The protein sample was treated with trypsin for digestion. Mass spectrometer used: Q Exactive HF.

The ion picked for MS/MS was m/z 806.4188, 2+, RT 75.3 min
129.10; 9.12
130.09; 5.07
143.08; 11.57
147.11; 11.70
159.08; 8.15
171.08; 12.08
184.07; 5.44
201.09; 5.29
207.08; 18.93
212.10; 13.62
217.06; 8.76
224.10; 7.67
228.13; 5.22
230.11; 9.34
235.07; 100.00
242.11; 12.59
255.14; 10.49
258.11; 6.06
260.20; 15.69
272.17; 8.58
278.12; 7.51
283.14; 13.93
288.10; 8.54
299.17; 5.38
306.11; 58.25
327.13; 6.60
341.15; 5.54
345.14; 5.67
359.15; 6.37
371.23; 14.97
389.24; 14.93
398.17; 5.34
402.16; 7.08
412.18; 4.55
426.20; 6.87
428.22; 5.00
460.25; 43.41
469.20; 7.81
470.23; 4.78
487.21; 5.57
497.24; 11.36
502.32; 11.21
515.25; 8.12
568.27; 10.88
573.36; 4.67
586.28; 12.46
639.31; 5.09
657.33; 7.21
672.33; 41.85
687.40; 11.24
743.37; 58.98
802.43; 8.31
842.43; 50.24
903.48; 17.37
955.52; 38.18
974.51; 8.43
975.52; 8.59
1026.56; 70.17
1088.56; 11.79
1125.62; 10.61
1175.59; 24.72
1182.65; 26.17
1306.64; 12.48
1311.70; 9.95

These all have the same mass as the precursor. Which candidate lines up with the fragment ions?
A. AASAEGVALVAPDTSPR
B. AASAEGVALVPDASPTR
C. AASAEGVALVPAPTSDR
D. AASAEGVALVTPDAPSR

A = AASAEGVALVAPDTSPR.

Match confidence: high, 99%
What each peak is: 143.08 (b2) | 159.08 (int. AS) | 201.09 (int. AE) | 212.10 (b3-H2O) | 228.13 (int. GVA) | 230.11 (b3) | 255.14 (y2-NH3) | 258.11 (int. AEG) | 272.17 (y2) | 283.14 (b4-H2O) | 345.14 (int. SAEG) | 359.15 (int. ASAE) | 412.18 (b5-H2O) | 460.25 (y4) | 487.21 (b6) | 568.27 (b7-H2O) | 586.28 (b7) | 639.31 (b8-H2O) | 672.33 (y6) | 743.37 (y7) | 842.43 (y8) | 955.52 (y9) | 1026.56 (y10) | 1125.62 (y11) | 1182.65 (y12) | 1311.70 (y13)
Likely interfering peptide: M[+15.9949]SAMSNATDNAIELK [z=2] - 147.11 (y1) | 235.07 (b2) | 260.20 (y2) | 306.11 (b3) | 389.24 (y3) | 502.32 (y4) | 573.36 (y5) | 687.40 (y6) | 802.43 (y7) | 903.48 (y8) | 974.51 (y9) | 1088.56 (y10) | 1175.59 (y11)